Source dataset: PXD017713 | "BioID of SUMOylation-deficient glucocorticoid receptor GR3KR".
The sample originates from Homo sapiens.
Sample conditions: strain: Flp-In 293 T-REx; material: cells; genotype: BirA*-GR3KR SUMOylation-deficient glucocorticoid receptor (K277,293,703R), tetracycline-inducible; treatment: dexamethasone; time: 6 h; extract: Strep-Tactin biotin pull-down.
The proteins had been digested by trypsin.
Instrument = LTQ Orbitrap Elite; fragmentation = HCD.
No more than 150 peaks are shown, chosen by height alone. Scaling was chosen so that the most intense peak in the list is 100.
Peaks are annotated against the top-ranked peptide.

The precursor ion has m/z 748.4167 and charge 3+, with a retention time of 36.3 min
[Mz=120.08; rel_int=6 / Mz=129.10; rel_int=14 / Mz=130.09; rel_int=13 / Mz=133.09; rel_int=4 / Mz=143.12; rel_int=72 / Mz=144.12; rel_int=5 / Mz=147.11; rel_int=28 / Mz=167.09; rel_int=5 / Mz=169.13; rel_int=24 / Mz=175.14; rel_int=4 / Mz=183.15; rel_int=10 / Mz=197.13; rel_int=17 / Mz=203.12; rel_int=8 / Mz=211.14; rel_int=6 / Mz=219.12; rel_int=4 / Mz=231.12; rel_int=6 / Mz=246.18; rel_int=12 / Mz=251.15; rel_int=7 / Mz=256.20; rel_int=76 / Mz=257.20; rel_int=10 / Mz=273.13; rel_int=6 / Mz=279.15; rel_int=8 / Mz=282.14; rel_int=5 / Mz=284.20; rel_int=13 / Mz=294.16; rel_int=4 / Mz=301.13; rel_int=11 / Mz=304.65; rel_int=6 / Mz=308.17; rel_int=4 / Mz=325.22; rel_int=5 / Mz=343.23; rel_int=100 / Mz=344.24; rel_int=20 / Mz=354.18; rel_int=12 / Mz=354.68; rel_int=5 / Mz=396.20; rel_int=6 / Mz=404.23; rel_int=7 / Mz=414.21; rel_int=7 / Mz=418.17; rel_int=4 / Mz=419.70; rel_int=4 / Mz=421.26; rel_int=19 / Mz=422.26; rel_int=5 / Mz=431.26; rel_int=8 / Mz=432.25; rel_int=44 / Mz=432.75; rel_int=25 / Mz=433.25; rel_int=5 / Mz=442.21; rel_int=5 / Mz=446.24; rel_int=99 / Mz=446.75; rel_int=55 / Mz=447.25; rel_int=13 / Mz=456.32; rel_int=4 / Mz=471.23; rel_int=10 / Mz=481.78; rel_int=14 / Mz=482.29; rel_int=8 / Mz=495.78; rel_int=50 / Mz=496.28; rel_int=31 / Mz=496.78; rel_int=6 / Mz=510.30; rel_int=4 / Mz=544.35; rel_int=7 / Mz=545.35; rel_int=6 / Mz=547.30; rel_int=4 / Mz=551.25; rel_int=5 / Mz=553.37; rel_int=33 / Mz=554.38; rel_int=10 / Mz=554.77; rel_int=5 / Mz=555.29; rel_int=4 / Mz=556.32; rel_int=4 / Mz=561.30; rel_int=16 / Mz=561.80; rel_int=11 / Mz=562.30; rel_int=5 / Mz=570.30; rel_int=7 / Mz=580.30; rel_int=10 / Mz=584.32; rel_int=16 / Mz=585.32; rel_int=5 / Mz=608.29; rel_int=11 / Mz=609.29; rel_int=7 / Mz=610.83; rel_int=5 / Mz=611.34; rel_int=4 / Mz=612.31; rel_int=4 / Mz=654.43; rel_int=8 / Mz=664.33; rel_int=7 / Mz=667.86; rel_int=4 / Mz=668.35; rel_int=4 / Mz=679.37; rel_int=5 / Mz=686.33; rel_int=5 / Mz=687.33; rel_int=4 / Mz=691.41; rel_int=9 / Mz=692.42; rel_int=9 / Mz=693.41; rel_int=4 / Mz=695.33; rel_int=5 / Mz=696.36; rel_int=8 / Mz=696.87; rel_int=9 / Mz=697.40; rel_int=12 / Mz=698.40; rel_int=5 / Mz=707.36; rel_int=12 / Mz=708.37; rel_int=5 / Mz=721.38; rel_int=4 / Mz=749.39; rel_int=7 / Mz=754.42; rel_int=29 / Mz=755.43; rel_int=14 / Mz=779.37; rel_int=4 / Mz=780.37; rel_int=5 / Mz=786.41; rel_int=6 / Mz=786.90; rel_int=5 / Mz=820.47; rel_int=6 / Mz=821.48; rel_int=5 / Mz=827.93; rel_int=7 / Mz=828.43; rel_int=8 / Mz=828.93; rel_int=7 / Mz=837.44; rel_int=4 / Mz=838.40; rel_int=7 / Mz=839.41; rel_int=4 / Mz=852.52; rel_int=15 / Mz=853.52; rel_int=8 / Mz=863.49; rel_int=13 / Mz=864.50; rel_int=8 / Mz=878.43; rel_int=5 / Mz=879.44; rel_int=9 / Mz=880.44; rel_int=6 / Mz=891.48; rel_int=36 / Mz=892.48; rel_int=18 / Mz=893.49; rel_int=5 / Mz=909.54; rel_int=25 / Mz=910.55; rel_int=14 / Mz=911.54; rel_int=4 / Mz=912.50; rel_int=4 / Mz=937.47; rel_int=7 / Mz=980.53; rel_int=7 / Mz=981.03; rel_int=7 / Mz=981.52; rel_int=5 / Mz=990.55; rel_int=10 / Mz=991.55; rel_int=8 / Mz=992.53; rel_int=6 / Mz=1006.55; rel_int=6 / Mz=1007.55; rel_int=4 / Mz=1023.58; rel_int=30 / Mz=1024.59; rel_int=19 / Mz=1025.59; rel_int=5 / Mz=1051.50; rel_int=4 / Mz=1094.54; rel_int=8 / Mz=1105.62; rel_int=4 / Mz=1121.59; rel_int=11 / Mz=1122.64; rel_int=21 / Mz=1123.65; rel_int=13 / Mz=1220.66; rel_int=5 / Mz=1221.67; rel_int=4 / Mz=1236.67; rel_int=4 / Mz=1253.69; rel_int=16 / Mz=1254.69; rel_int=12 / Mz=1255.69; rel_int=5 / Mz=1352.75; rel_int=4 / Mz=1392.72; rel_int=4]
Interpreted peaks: 147.11 (y1+ +K), 246.18 (y2+ +V), 343.23 (y3+ +P), 456.32 (y4+ +I), 553.37 (y5+ +P), 852.52 (y8+ +PTT), 909.54 (y9+ +G), 1023.58 (y10+ +N), 1253.69 (y12+ +MV), 980.53 (y18++), 284.20 (b2+ +(+57.02)-LL), 421.26 (b3+ +H), 584.32 (b4+ +Y), 697.40 (b5+ +L), 754.42 (b6+ +G), 891.48 (b7+ +H), 446.24 (b7++), 990.55 (b8+ +V), 495.78 (b8++), 1121.59 (b9+ +M), 561.30 (b9++), 1220.66 (b10+ +V), 610.83 (b10++), 667.86 (b11++ +N), 696.36 (b12++ +G), 129.10 (y1-H2O+), 130.09 (y1-NH3+), 325.22 (y3-H2O+), 1006.55 (y10-NH3+), 1105.62 (y11-NH3+), 1236.67 (y12-NH3+), 786.41 (b14-H2O++), 143.12 (a1+), 256.20 (a2+), 863.49 (a7+), 169.13 (PV-CO internal), 183.15 (PI-CO internal), 197.13 (PV internal), 203.12 (VM-CO internal), 211.14 (PI internal), 231.12 (VM internal), 251.15 (LH internal), 273.13 (HY-CO internal), 294.16 (GHV internal), 301.13 (HY internal), 414.21 (LHY internal), 471.23 (HYLG internal), 510.30 (PTTPI internal), 144.12 (a1+ isotope), 257.20 (a2+ isotope), 344.24 (y3+ isotope), 422.26 (b3+ isotope), 446.75 (b7++ isotope), 447.25 (b7++ 2nd isotope), 496.28 (b8++ isotope), 496.78 (b8++ 2nd isotope), 554.38 (y5+ isotope), 561.80 (b9++ isotope), 562.30 (b9++ 2nd isotope), 585.32 (b4+ isotope), 611.34 (b10++ isotope), 668.35 (b11++ isotope), 696.87 (b12++ isotope), 698.40 (b5+ isotope), 755.43 (b6+ isotope), 786.90 (b14-H2O++ isotope), 853.52 (y8+ isotope), 864.50 (a7+ isotope), 892.48 (b7+ isotope), 893.49 (b7+ 2nd isotope), 910.55 (y9+ isotope), 981.03 (y18++ isotope), 991.55 (b8+ isotope), 1007.55 (y10-NH3+ isotope), 1024.59 (y10+ isotope), 1025.59 (y10+ 2nd isotope), 1221.67 (b10+ isotope), 1254.69 (y12+ isotope), 1255.69 (y12+ 2nd isotope)
Possible peptides:
- (+57.02)-LLHYLGHVMVNGPTTPIPVK, low, 60%
Observed mass: 2242.228 Da